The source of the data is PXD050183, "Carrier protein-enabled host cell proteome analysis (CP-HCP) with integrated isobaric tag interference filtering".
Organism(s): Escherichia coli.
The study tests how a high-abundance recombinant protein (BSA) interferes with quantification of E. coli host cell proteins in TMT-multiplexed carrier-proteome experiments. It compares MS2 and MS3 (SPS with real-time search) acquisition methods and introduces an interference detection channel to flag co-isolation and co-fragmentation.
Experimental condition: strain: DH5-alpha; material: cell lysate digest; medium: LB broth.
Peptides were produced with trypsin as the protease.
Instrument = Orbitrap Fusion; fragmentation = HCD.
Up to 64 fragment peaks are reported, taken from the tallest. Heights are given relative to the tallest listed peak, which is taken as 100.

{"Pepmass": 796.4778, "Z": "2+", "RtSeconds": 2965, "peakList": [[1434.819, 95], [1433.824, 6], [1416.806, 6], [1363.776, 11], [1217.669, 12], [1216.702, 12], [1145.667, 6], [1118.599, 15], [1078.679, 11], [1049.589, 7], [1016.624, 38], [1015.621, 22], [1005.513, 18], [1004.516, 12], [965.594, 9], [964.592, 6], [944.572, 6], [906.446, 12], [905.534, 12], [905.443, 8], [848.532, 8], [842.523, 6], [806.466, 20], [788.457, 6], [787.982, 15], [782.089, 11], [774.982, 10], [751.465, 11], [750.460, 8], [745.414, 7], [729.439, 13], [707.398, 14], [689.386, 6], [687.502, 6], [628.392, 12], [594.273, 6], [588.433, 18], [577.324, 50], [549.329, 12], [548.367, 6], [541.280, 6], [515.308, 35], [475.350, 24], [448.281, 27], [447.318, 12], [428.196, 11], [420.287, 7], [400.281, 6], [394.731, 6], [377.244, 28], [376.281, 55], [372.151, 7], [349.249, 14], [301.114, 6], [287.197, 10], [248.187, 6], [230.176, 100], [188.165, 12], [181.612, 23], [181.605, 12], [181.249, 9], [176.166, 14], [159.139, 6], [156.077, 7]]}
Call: (tmt)-FAEPAC(cam)VIVK(tmt)
Confidence: 0.99
PTMs: a TMT 6/10/11-plex tag on the N-terminus, carbamidomethylation on C6 and a TMT 6/10/11-plex tag on K10; Chemical formula: C68[13C]8H124N14[15N]2O18S; Precursor error: +12.6 ppm; Explained intensity: 29%; Backbone bonds with an ion: 8 of 9; From protein: Bifunctional purine biosynthesis protein PurH (purH, Q8X611); Location: 278-287; Organism: Escherichia coli; Cleavage: one end was not made by the enzyme; Order taken from the database: P4-A5
What each peak is: 376.281 y1; 475.350 y2; 588.433 y3; 687.502 y4; 1015.621 y7; 377.244 b1; 448.281 b2; 577.324 b3; 745.414 b5; 905.443 b6; 1004.516 b7; 349.249 a1; 420.287 a2; 549.329 a3